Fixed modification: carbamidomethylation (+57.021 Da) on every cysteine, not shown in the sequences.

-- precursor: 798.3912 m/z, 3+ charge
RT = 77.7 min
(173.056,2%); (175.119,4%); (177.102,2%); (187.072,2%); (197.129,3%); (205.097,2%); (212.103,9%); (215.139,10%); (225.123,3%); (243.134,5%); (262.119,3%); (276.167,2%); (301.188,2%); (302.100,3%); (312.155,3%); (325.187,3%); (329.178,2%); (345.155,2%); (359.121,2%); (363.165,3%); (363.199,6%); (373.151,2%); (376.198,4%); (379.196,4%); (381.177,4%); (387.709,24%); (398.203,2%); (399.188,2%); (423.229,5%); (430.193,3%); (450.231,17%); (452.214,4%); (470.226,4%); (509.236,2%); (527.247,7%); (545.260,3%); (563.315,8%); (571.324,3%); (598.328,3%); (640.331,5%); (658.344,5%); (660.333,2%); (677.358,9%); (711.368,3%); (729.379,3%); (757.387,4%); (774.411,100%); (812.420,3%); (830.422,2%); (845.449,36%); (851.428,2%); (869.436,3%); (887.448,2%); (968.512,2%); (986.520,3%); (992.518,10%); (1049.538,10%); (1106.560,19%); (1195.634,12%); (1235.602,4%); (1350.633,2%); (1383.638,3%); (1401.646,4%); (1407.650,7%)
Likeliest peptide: ELSSAGLATGVGDEGGFAPNLSSTR
Posterior probability: 99%
Modified residues: none
Elemental formula: C100H161N29O39
Explained intensity: 88%
Backbone bonds with an ion: 20 of 24
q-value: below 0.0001
Species: Paracoccus denitrificans
Precursor neutral mass: 2392.152 Da
Residues whose order the peaks leave open: E1-L2, S3-G6
Identified fragments: int GD = 173.056, y1 = 175.119, int GF-CO = 177.102, int EG = 187.072, int GF = 205.097, int PN = 212.103, a2 = 215.139, b2-H2O = 225.123, b2 = 243.134, int GGF = 262.119, y2 = 276.167, int GDE = 302.100, b3-H2O = 312.155, int PNL = 325.187, int GDEG = 359.121, y3 = 363.199, y7-NH3²⁺ = 379.196, y7²⁺ = 387.709, b4-H2O = 399.188, y8²⁺ = 423.229, y4 = 450.231, b5-H2O = 470.226, b6-H2O = 527.247, b6 = 545.260, y5 = 563.315, b7-H2O = 640.331, b7 = 658.344, y6-NH3 = 660.333, y6 = 677.358, b8-H2O = 711.368, b8 = 729.379, y7-NH3 = 757.387, y7 = 774.411, b9-H2O = 812.420, b9 = 830.422, y8 = 845.449, b10-H2O = 869.436, b10 = 887.448, b11-H2O = 968.512, b11 = 986.520, y9 = 992.518, y10 = 1049.538, y11 = 1106.560, y12 = 1235.602, y13 = 1350.633, b16-H2O = 1383.638, b16 = 1401.646, y14 = 1407.650

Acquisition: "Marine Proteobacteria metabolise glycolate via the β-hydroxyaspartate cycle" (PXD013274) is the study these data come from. The sample was sourced from Paracoccus denitrificans PD1222. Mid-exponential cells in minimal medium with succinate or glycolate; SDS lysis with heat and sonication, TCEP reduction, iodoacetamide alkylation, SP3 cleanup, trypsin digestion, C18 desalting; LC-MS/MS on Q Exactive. Sample conditions: strain: PD1222; material: cells; time: mid-exponential phase; extract: SDS lysate, tryptic peptides (SP3). The digestion used trypsin. Spectra were acquired on Q Exactive.